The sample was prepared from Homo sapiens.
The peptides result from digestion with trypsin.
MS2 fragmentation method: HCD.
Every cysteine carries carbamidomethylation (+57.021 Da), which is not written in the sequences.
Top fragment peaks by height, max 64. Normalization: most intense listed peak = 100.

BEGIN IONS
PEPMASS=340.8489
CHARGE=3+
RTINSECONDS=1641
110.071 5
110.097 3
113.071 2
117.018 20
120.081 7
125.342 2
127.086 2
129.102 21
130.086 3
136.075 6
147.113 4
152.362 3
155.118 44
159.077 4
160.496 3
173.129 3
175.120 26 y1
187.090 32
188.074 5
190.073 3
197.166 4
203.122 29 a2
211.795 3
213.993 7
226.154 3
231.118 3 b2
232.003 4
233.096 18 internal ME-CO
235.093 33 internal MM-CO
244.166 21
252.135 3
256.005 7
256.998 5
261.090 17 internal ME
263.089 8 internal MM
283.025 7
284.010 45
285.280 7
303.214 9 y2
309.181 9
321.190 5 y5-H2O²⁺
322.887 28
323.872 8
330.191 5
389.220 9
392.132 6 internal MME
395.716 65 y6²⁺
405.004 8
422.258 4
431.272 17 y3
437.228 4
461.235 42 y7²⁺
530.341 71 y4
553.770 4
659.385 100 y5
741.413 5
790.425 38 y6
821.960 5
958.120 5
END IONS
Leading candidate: VMMEVQKR, 0.99
PTMs: none; Formula: C42H77N13O12S2; Monoisotopic mass: 1019.5256 Da; Explained intensity: 56%; Backbone bonds with an ion: 7 of 7; Taxon: Homo sapiens; Neutral mass: 1019.525 Da; Order not shown by the fragments: none